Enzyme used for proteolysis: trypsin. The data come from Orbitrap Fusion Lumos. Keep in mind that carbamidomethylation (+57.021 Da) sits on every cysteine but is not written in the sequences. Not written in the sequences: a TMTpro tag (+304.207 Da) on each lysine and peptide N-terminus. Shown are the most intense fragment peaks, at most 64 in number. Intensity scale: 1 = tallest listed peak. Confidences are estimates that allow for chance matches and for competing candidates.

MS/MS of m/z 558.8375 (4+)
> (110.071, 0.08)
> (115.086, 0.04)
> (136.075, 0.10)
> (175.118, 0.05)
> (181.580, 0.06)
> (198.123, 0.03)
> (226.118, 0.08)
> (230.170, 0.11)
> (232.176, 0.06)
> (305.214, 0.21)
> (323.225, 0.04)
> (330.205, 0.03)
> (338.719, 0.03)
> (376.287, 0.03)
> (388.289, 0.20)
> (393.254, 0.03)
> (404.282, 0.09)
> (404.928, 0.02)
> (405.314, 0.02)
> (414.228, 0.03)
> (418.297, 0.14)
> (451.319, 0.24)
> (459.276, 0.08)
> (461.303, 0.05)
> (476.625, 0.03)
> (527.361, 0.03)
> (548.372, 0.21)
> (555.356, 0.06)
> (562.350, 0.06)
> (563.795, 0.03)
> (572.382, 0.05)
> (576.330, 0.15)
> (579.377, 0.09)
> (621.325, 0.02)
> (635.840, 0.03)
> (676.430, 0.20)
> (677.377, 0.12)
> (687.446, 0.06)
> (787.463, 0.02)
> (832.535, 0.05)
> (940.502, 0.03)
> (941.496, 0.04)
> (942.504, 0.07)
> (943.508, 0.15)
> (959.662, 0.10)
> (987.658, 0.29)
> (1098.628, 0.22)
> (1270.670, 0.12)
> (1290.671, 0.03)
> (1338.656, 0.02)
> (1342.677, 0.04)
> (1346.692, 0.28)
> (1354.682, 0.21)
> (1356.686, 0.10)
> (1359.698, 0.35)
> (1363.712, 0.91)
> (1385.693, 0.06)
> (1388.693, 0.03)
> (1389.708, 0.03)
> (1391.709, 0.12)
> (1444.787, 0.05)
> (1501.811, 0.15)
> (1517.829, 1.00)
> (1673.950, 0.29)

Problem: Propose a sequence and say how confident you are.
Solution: LHKPQSQEPQK
Confidence in the match: 0.99
Alternative assignments: none

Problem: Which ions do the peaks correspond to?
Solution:
ion	m/z
imm H	110.071
cleaved tag	305.214
y3-NH3++	330.205
y3++	338.719
b5+++	404.928
b1	418.297
y1	451.319
b7+++	476.625
a2	527.361
b2	555.356
y2-NH3	562.350
y2	579.377
y3	676.430
y4-H2O	787.463
a3	959.662
b3	987.658